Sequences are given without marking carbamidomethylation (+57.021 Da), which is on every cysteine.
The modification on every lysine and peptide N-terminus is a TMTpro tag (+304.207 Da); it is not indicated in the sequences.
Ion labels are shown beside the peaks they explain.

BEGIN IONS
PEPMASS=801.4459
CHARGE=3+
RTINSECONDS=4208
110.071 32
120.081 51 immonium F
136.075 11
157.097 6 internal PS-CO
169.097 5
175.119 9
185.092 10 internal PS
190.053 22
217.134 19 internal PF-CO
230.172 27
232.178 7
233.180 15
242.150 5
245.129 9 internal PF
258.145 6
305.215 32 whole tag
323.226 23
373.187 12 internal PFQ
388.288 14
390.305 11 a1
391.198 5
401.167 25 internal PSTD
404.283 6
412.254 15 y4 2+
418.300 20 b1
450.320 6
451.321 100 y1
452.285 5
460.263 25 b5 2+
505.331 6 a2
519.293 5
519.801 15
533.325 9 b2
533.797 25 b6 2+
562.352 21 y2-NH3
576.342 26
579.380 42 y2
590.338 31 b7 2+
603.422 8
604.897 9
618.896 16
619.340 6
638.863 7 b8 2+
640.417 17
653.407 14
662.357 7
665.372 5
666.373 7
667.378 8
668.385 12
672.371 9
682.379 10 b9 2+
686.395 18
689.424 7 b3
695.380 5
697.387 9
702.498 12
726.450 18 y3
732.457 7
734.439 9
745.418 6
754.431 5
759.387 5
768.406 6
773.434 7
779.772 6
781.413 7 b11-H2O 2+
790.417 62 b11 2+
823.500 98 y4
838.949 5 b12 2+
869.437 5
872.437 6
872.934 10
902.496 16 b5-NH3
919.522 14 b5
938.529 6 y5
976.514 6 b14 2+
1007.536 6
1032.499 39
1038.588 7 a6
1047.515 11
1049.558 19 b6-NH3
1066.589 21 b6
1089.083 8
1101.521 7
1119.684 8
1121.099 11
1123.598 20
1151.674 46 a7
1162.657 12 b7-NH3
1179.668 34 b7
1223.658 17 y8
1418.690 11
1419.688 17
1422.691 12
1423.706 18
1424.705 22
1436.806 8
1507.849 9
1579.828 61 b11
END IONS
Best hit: IDRTEFIPSTDPFQK, probability 99%
Modified residues: only the fixed ones | Chemical formula: C97[13C]14H174N22[15N]4O32 | Calculated mass: 2401.3139 Da | Mass error: +0.8 ppm | Explained intensity: 58% | Bond coverage: 13 of 14 | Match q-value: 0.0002 | Protein: Coiled-coil domain-containing protein 134 (CCDC134, Q9H6E4) | Taxon: Homo sapiens | Precursor neutral mass: 2401.316 Da | Order not shown by the fragments: T4-E5

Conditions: This sample is of Homo sapiens origin. Sample conditions: material: cells. Proteins were digested with trypsin. Fragmentation mode: HCD.